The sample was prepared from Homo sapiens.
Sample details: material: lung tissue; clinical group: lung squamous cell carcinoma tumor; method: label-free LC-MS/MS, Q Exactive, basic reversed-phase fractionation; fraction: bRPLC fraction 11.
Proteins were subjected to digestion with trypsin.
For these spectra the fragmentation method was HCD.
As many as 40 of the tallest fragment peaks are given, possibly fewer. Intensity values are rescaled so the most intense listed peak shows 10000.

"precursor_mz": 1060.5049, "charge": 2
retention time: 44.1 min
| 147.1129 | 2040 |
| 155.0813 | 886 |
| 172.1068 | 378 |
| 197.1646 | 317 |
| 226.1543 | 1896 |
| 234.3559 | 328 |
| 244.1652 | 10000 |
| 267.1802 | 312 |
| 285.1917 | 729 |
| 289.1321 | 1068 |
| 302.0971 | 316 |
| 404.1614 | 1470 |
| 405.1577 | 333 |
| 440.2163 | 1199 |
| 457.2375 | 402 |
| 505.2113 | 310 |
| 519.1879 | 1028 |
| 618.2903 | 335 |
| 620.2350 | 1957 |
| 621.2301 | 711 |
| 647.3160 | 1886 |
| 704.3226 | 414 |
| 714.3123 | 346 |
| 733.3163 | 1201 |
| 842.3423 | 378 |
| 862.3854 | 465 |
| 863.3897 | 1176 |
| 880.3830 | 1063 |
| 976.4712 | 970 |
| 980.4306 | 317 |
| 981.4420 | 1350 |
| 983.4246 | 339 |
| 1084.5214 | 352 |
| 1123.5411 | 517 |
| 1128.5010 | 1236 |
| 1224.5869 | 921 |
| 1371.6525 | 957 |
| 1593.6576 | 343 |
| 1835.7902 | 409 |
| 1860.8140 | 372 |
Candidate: [+43.0058]-KIGDEYFTFITDC[+57.0215]KDPK
Posterior probability: 99%
Molecular formula: C95H142N22O31S; Theoretical neutral mass: 2118.9932 Da; Precursor error: +1.0 ppm; Explained intensity: 68%; Source protein: T-complex protein 1 subunit gamma (CCT3, P49368); Position in protein: 354-370; Measured neutral mass: 2118.995 Da; Order not fixed by the main ion series: G3-D4, E5-Y6, T11-D12, C13-D15
Peak identities:
| 147.1129 | 2040 | (y1)
| 155.0813 | 886 | (none)
| 172.1068 | 378 | (b1)
| 197.1646 | 317 | (none)
| 226.1543 | 1896 | (y2-H2O)
| 234.3559 | 328 | (none)
| 244.1652 | 10000 | (y2)
| 267.1802 | 312 | (b2-H2O)
| 285.1917 | 729 | (b2)
| 289.1321 | 1068 | (internal C[+57.0215]K)
| 302.0971 | 316 | (internal GDE)
| 404.1614 | 1470 | (internal DC[+57.0215]K)
| 405.1577 | 333 | (none)
| 440.2163 | 1199 | (b4-NH3)
| 457.2375 | 402 | (b4)
| 505.2113 | 310 | (none)
| 519.1879 | 1028 | (internal DC[+57.0215]KD)
| 618.2903 | 335 | (none)
| 620.2350 | 1957 | (none)
| 621.2301 | 711 | (none)
| 647.3160 | 1886 | (y5)
| 704.3226 | 414 | (none)
| 714.3123 | 346 | (none)
| 733.3163 | 1201 | (none)
| 842.3423 | 378 | (none)
| 862.3854 | 465 | (none)
| 863.3897 | 1176 | (y7)
| 880.3830 | 1063 | (none)
| 976.4712 | 970 | (y8)
| 980.4306 | 317 | (b8-NH3)
| 981.4420 | 1350 | (none)
| 983.4246 | 339 | (none)
| 1084.5214 | 352 | (none)
| 1123.5411 | 517 | (y9)
| 1128.5010 | 1236 | (none)
| 1224.5869 | 921 | (y10)
| 1371.6525 | 957 | (y11)
| 1593.6576 | 343 | (none)
| 1835.7902 | 409 | (y15)
| 1860.8140 | 372 | (none)